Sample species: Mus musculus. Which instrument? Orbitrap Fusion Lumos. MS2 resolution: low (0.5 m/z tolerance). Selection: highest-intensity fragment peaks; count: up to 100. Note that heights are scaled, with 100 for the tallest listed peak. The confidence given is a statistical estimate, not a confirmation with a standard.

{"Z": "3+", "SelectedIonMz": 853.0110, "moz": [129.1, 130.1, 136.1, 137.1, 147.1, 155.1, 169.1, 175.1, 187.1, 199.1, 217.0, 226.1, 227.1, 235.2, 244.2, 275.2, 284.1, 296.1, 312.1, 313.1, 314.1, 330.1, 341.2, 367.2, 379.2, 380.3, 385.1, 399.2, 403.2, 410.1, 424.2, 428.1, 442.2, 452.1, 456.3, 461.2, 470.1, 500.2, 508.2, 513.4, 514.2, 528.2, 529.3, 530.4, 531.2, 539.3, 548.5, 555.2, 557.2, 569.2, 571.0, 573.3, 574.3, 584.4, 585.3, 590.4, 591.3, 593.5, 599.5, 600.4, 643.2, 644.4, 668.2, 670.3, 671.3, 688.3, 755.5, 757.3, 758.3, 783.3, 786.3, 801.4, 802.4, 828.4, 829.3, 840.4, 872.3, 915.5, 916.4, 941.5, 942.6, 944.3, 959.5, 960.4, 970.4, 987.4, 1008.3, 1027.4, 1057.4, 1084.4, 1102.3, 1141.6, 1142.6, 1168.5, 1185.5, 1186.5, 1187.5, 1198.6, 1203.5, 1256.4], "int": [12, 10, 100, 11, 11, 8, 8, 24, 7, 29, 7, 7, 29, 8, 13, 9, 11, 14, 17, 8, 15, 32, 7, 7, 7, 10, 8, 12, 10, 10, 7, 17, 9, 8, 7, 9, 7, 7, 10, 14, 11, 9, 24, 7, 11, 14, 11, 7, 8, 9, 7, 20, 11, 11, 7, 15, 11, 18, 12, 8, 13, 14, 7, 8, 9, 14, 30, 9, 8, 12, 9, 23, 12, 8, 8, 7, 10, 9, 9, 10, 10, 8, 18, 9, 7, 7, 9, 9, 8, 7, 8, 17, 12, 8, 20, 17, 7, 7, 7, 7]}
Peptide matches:
1. TGPGEDEDGEDTAPESALDTS[Phospho]LDR 65%
2. TGPGEDEDGEDTAPESALDT[Phospho]SLDR 35%
The fragments leave the site open.
From protein: Inverted formin-2 (Inf2, Q0GNC1) | Taxon: Mus musculus | Neutral mass: 2556.011 Da
Peaks accounted for for the leading candidate:
y1	175.1
y3	403.2
b5-H2O	424.2
b5	442.2
y9++ or a6	529.3
b6	557.2
y5-H3PO4	573.3
b12-H2O++ or y11-H3PO4++	593.5
b7-H2O	668.2
y5	671.3
y6-H3PO4	688.3
b8-H2O	783.3
y6	786.3
b8 or y7-H3PO4	801.4
b9-H2O	840.4
y9-H3PO4 or a10	959.5
y8	970.4
b10	987.4
y9	1057.4
b11-H2O	1084.4
b11	1102.3
y10-H2O	1168.5
y11-H3PO4 or b12-H2O	1185.5
b12	1203.5